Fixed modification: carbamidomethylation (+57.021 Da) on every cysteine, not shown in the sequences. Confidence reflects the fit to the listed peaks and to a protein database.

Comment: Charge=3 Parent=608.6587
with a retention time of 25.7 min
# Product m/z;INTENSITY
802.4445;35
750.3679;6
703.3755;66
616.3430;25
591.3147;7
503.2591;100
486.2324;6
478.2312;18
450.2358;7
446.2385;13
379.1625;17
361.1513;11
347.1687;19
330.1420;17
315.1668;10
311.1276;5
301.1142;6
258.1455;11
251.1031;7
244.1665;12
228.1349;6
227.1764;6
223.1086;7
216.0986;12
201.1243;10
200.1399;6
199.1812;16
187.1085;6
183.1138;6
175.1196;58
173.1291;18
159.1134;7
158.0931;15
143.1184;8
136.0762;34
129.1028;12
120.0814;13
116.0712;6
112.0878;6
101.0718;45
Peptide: YSQVISSSGIVSLGVGDR
How sure: 0.99
Modified residues: none; Molecular formula: C78H130N22O28; Monoisotopic mass: 1822.9425 Da; Matched intensity: 87%; Bonds covered: 11 of 17; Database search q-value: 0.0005; Protein: Collagen alpha-3(VI) chain (COL6A3, A0A5F5PTP6); Order not shown by the fragments: Y1-S2, S6-I10, G16-D17
Assignments: 101.07: Q immonium, 112.09: R-NH3 immonium, 136.08: Y immonium, 158.09: y1-NH3, 159.11: int. VS-CO, 173.13: int. IS-CO, 175.12: y1, 183.11: int. IS-H2O, 187.11: int. VS, 200.14: int. QV-CO, 201.12: int. IS, 216.10: int. SQ, 223.11: a2, 228.13: int. QV, 251.10: b2, 258.15: int. SGI, 315.17: int. SQV, 330.14: y3-NH3, 347.17: y3, 361.15: b3-H2O, 379.16: b3, 446.24: y4, 450.24: a4, 478.23: b4, 486.23: y5-NH3, 503.26: y5, 591.31: b5, 616.34: y6, 703.38: y7, 802.44: y8

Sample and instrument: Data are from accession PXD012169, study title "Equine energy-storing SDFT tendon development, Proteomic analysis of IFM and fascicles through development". Sample species: Equus caballus. The sample: material: superficial digital flexor tendon interfascicular matrix. The peptides result from digestion with trypsin. For these measurements the instrument was Q Exactive.